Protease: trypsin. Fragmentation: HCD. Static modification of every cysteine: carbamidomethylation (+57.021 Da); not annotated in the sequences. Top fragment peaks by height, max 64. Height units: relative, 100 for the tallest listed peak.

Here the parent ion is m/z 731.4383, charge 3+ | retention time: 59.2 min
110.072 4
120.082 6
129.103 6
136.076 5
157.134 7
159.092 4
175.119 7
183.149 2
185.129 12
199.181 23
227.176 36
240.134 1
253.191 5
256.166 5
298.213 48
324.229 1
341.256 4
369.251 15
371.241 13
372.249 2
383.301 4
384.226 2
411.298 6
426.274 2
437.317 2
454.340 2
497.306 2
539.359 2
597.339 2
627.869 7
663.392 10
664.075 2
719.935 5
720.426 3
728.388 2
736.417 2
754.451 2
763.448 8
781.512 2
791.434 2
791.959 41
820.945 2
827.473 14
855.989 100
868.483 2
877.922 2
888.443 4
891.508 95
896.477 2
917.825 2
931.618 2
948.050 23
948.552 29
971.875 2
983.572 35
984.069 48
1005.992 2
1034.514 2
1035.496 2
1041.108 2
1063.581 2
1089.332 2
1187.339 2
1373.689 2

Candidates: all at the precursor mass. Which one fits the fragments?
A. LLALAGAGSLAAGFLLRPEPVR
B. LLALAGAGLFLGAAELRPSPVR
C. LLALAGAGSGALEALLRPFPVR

Final answer: A, LLALAGAGSLAAGFLLRPEPVR.

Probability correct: 99%
Ions assigned: 120.082 = imm(F) | 157.134 = internal LA-CO | 175.119 = y1 | 185.129 = internal LA | 199.181 = a2 | 227.176 = b2 | 256.166 = internal ALA | 298.213 = b3 | 369.251 = internal LALA | 371.241 = y3 | 383.301 = a4 | 411.298 = b4 | 539.359 = b6 | 597.339 = y5 | 627.869 = y11++ | 663.392 = y12++ | 719.935 = y13++ | 736.417 = y6-NH3 | 754.451 = b9 | 763.448 = y14++ | 791.959 = y15++ | 827.473 = y16++ | 855.989 = y17++ | 891.508 = y18++ | 948.050 = y19++ | 948.552 = y19++ iso1 | 983.572 = y20++ | 984.069 = y20++ iso1